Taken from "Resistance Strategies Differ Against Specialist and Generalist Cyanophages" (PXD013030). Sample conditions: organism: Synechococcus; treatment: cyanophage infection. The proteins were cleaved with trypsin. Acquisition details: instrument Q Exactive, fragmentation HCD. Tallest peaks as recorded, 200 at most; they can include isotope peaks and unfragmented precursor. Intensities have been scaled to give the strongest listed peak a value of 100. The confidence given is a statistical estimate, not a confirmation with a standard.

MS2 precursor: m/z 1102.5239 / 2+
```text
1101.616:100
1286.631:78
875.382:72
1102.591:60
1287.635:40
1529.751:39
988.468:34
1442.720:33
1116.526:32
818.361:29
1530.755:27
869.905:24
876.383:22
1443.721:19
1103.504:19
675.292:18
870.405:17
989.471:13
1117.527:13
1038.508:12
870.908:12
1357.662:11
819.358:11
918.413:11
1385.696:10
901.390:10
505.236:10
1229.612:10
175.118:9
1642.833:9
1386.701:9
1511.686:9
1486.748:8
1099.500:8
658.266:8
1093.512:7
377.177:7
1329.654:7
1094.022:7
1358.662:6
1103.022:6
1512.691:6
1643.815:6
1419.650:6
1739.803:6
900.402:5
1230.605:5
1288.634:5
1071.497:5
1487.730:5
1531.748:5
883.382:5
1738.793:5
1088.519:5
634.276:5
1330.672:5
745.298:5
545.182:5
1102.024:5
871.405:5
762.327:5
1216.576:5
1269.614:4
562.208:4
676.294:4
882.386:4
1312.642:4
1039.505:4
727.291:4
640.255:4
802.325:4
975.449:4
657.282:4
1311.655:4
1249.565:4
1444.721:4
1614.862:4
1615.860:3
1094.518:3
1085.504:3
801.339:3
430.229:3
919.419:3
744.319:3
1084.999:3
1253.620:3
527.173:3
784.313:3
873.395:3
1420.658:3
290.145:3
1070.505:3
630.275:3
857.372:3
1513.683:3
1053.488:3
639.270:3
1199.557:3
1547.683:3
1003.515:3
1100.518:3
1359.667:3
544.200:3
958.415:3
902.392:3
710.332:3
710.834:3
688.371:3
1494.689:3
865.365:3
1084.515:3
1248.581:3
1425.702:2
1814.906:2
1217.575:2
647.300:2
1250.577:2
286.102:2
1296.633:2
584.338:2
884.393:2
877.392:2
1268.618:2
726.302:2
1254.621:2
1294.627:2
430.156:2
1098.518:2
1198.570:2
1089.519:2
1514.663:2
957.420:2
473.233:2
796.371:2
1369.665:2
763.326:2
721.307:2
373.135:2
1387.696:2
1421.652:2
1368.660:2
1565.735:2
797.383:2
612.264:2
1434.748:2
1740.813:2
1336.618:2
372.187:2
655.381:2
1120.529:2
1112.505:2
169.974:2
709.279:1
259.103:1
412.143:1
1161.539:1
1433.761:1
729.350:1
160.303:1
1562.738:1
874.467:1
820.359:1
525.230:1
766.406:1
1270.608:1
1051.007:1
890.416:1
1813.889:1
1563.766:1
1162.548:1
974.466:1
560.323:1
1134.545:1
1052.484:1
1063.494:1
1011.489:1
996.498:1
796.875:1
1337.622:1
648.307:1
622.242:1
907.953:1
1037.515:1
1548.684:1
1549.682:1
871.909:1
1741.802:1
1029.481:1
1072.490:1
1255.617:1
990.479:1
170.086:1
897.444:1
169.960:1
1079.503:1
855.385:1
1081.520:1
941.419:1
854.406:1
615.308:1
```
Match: DSTSGNLSGVGLQLGPSEQSDR
Reliability: firm, 99%
Also possible: n/a
Error: -0.9 ppm
Matched intensity: 60%
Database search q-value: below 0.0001
Order not fixed by the main ion series: D1-S4, G5-N6
Fragment ions: 175.12 [y_1], 259.10 [int SGN], 286.10 [b_3-H2O], 290.15 [y_2], 372.19 [int SGNL], 373.14 [b_4-H2O], 377.18 [y_3], 430.16 [b_5-H2O], 505.24 [y_4], 544.20 [b_6-H2O], 545.18 [b_6-NH3], 562.21 [b_6], 615.31 [y_11 2+], 634.28 [y_5], 647.30 [a_7], 648.31 [a_7 isotope], 657.28 [b_7-H2O], 658.27 [b_7-NH3], 675.29 [b_7], 676.29 [b_7 isotope], 721.31 [y_6], 744.32 [b_8-H2O], 745.30 [b_8-NH3], 762.33 [b_8], 763.33 [b_8 isotope], 801.34 [b_9-H2O], 802.33 [b_9-NH3], 818.36 [y_7], 819.36 [y_7 isotope], 820.36 [y_7 2nd isotope], 857.37 [y_8-H2O], 875.38 [y_8], 876.38 [y_8 isotope], 877.39 [y_8 2nd isotope], 890.42 [a_10], 900.40 [b_10-H2O], 901.39 [b_10-NH3], 902.39 [b_10-NH3 isotope], 918.41 [b_10], 919.42 [b_10 isotope], 957.42 [b_11-H2O], 958.42 [b_11-NH3], 988.47 [y_9], 989.47 [y_9 isotope], 990.48 [y_9 2nd isotope], 1070.51 [b_12-H2O], 1071.50 [b_12-NH3], 1088.52 [b_12], 1089.52 [b_12 isotope], 1093.51 [precursor-H2O 2+], 1094.02 [precursor-H2O 2+ isotope], 1094.52 [precursor-H2O 2+ 2nd isotope], 1098.52 [y_10-H2O], 1099.50 [y_10-NH3], 1116.53 [y_10], 1117.53 [y_10 isotope], 1198.57 [b_13-H2O], 1199.56 [b_13-NH3], 1216.58 [b_13], 1217.58 [b_13 isotope], 1229.61 [y_11], 1230.61 [y_11 isotope], 1268.62 [y_12-H2O], 1269.61 [y_12-NH3], 1270.61 [y_12-NH3 isotope], 1286.63 [y_12], 1287.64 [y_12 isotope], 1288.63 [y_12 2nd isotope], 1311.66 [b_14-H2O], 1312.64 [b_14-NH3], 1329.65 [b_14], 1368.66 [b_15-H2O], 1369.67 [b_15-NH3], 1385.70 [y_13], 1386.70 [y_13 isotope], 1387.70 [y_13 2nd isotope], 1425.70 [y_14-NH3], 1442.72 [y_14], 1443.72 [y_14 isotope], 1444.72 [y_14 2nd isotope], 1529.75 [y_15], 1530.76 [y_15 isotope], 1531.75 [y_15 2nd isotope], 1642.83 [y_16], 1813.89 [y_18], 1814.91 [y_18 isotope]